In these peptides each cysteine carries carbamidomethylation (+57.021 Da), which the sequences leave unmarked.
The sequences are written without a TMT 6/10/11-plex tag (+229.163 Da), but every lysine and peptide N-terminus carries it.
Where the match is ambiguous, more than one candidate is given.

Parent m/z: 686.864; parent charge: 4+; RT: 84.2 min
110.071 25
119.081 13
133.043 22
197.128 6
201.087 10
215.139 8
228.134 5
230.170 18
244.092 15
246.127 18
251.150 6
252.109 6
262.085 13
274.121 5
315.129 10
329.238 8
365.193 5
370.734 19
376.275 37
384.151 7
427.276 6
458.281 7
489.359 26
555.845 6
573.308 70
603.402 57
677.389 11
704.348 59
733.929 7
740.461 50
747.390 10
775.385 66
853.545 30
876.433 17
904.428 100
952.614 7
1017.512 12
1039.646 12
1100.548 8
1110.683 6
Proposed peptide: VEDMAELTCLNEASVLHNIK (firm)
Modified residues: only the fixed ones
Theoretical neutral mass: 2743.4290 Da
Share of listed intensity explained: 98%
Order not fixed by the main ion series: T8-C9, N11-E12
Peaks accounted for: 904.428 b6, 573.308 b3, 775.385 b5, 704.348 b4, 603.402 y3, 740.461 y4, 376.275 y1, 853.545 y5, 489.359 y2, 110.071 imm(H), 133.043 imm(C(cam)), 370.734 y4++, 246.127 internal-CL-CO, 230.170 tag ion, 876.433 a6, 244.092 internal-NE, 262.085 internal-TC, 1039.646 y7, 1017.512 b7, 677.389 y10++, 201.087 internal-AE, 315.129 internal-NEA, 747.390 a5, 215.139 internal-LT, 329.238 b1, 1100.548 b8-H2O, 458.281 b2, 733.929 y11++, 952.614 y6, 251.150 internal-LH, 252.109 internal-HN, 1110.683 y8, 555.845 y8++, 427.276 y5++, 197.128 internal-LT-H2O, 274.121 internal-CL, 228.134 internal-LN, 365.193 internal-LHN

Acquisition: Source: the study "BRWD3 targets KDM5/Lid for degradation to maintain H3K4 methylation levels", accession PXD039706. The biological source of the sample is Drosophila melanogaster. The sample: material: embryos; time: 18-24 h after egg laying; extract: anti-HA immunoprecipitation; mixed conditions: BRWD3-HA IP and Oregon-R control IP, 3 replicates each. The digesting enzyme was trypsin. Spectra were acquired by HCD fragmentation; the instrument was Orbitrap Fusion.